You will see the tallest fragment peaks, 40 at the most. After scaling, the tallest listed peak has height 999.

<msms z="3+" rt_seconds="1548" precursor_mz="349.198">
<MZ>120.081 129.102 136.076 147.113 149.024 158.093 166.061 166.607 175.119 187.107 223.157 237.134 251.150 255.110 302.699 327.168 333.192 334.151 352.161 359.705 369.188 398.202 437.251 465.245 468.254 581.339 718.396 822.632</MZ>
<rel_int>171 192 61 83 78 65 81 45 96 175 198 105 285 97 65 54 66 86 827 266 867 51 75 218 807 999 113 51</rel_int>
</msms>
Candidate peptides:
1. IDVHLVPD(-h2o)R, 0.90
Modifications: dehydration on D8
Molecular formula: C47H76N14O13
Matched intensity: 77%
Bond coverage: 5 of 8
Protein match: Complement factor H (CFH, P08603)
Measured neutral mass: 1044.572 Da
Ion assignments: y1-NH3 (158.093), y1 (175.119), internal-VH (237.134), internal-HL (251.150), y2-NH3 (255.110), y3-NH3 (352.161), y6++ (359.705), y3 (369.188), a4 (437.251), b4 (465.245), y4 (468.254), y5 (581.339), y6 (718.396)

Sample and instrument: This sample is of Homo sapiens origin. The enzyme used for digestion was trypsin. MS instrument: Q Exactive HF | fragmentation: HCD.